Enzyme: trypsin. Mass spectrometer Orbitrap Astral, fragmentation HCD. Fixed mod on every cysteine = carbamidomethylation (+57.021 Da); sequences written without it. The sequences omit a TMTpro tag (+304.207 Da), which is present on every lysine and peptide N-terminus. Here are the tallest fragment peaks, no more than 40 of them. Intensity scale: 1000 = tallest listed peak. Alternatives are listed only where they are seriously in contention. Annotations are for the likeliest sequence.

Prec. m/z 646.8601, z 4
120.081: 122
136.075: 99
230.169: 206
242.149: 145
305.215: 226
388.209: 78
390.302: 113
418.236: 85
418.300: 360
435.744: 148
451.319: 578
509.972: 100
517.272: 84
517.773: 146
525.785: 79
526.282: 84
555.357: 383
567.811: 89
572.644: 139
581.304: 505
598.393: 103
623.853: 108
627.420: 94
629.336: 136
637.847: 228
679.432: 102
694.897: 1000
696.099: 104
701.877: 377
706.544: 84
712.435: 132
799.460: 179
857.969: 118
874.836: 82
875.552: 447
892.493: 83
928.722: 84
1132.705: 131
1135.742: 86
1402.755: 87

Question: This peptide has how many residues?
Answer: Length: 17 residues.

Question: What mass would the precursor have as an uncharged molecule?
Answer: Take the m/z, subtract 1.00728, multiply what remains by 4, and you get 2583.411 Da.

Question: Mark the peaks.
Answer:
451.319	y1
581.304	b7^2+
555.357	b2
701.877	b9^2+
418.300	b1
637.847	b8^2+
305.215	cleaved tag
799.460	b4
435.744	b5^2+
242.149	int QL
629.336	b8-NH3^2+
712.435	y3
120.081	immonium F
857.969	b12^2+
390.302	a1
598.393	y2
136.075	immonium Y
1402.755	b9
517.272	b6^2+

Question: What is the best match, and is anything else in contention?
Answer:
1) IHPM[+15.9949]AYQLQLQAASNFK 0.99

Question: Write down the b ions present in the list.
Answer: b1, b2, b4, b5, b6, b7, b8, b9 and b12.

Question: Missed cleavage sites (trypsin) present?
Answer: None present.